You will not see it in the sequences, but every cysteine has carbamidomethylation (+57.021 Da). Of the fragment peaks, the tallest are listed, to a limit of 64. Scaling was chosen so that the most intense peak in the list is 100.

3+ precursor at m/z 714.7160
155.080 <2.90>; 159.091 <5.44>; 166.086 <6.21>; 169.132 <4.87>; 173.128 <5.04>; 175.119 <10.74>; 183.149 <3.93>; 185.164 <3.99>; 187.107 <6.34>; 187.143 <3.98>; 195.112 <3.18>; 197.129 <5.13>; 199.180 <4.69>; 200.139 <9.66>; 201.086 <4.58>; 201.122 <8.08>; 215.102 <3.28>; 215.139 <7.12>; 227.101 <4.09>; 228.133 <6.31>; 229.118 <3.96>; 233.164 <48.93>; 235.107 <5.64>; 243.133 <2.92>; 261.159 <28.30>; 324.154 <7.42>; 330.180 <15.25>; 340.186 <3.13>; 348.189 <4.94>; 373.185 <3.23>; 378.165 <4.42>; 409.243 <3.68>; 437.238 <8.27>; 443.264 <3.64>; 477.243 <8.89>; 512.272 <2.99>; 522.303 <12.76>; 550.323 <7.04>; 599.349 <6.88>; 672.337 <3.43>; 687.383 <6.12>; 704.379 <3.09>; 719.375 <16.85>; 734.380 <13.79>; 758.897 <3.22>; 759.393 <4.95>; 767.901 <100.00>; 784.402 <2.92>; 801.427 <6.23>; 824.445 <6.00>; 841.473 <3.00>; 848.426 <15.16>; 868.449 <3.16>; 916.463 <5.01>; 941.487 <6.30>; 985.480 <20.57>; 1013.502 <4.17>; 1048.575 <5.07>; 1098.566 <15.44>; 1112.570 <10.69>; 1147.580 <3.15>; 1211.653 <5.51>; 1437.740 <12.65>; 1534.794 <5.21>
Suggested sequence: FIFSLPPEIIHNPN(+0.98)FTVR (probable, 95%)
Mods: deamidation on N14; Calculated mass: 2141.1310 Da; Precursor mass error: -2.2 ppm; Explained intensity: 74%; Backbone bonds with an ion: 11 of 17; Protein match: Cadherin-11 (CDH11, P55287); Taxon: Homo sapiens; Measured neutral mass: 2141.126 Da; Order not shown by the fragments: F1-I2, F3-S4, P7-E8, P13-N14, F15-V17
Matched peaks: 175.119 (y1), 522.303 (y4), 734.380 (y6), 848.426 (y7), 985.480 (y8), 1098.566 (y9), 1211.653 (y10), 1437.740 (y12), 719.375 (y12^2), 1534.794 (y13), 767.901 (y13^2), 824.445 (y14^2), 941.487 (y16^2), 261.159 (b2), 758.897 (y13-H2O^2), 759.393 (y13-NH3^2), 477.243 (b4-H2O), 687.383 (b6-H2O), 233.164 (a2), 173.128 (internal-SL-CO), 195.112 (internal-PP), 201.122 (internal-SL), 215.139 (internal-EI-CO), 227.101 (internal-PE), 235.107 (internal-FS), 243.133 (internal-EI), 324.154 (internal-PPE), 330.180 (internal-IFS-H2O), 340.186 (internal-PEI), 348.189 (internal-IFS), 437.238 (internal-LPPE), 550.323 (internal-PPEII)

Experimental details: The sample under study is from Homo sapiens. The sample: material: lung tissue; clinical group: lung adenocarcinoma tumor; method: nanoLC-MS/MS, Q Exactive Plus, data-dependent, label-free. Digestion was done with trypsin. The method of fragmentation was HCD.